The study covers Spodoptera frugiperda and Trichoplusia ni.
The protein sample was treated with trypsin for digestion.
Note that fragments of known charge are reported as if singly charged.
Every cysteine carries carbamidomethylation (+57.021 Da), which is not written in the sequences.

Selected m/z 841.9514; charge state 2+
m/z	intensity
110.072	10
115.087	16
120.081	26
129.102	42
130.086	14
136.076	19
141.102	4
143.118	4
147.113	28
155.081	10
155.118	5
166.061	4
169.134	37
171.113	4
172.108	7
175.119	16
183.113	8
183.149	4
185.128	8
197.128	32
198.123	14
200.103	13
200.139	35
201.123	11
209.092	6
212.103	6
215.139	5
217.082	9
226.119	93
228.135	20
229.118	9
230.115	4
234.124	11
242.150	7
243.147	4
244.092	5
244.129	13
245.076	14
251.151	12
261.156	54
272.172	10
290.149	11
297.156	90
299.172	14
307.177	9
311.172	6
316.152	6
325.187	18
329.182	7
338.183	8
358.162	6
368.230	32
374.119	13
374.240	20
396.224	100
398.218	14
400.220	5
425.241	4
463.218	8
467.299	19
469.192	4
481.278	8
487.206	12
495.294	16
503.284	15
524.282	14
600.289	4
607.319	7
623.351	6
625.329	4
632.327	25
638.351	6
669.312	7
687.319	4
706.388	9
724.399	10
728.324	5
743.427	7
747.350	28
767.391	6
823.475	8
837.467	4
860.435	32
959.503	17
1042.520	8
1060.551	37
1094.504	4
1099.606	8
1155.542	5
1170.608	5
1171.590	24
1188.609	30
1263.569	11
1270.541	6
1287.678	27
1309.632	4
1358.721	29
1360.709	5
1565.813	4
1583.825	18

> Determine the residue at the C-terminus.
Residue: lysine (K).

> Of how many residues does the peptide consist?
Its length is 15 residues.

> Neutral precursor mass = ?
The calculation (m/z − 1.00728) × 2 returns 1681.888 Da.

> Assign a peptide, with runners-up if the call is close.
VPQAVQTVIDEELNK
Conf.: 0.99

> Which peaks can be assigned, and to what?
* 396.224 = b4
* 226.119 = int PQ
* 297.156 = int PQA
* 261.156 = y2
* 129.102 = y1-18
* 169.134 = a2
* 1060.551 = y9
* 200.139 = int VQ-28
* 368.230 = a4
* 197.128 = b2
* 860.435 = y7
* 1188.609 = y10
* 1358.721 = y12
* 147.113 = y1
* 747.350 = y6
* 1287.678 = y11
* 632.327 = y5
* 1171.590 = y10-17
* 228.135 = int VQ
* 374.240 = y3
* 467.299 = a5
* 325.187 = b3
* 1583.825 = y14
* 959.503 = y8
* 495.294 = b5
* 503.284 = y4
* 130.086 = y1-17
* 524.282 = int PQAVQ
* 245.076 = int DE
* 299.172 = int QAV
* 198.123 = int PQ-28
* 374.119 = int DEE
* 244.129 = y2-17
* 200.103 = int QA
* 487.206 = int IDEE
* 201.123 = int TV
* 724.399 = b7
* 217.082 = int DE-28
* 706.388 = b7-18
* 229.118 = int ID
* 307.177 = b3-18
* 183.113 = int TV-18
* 329.182 = int VQT
* 172.108 = int QA-28
* 311.172 = int VQT-18
* 358.162 = int IDE
* 623.351 = b6
* 212.103 = int QT-18
* 1170.608 = y10-18
* 400.220 = int AVQT
* 1565.813 = y14-18
* 143.118 = int AV-28
* 171.113 = int AV
* 625.329 = int PQAVQT
* 230.115 = int QT
* 243.147 = y2-18

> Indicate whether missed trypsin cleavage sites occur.
No site was missed.

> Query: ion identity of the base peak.
m/z 396.224 is identified as b4, representing the first 4 residues (VPQA), charge 1+.

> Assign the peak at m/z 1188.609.
The peak at m/z 1188.609 is y10: the last 10 residues (QTVIDEELNK), charge 1+.

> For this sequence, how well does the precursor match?
The calculated m/z is 841.9516, so the error is -0.2 ppm.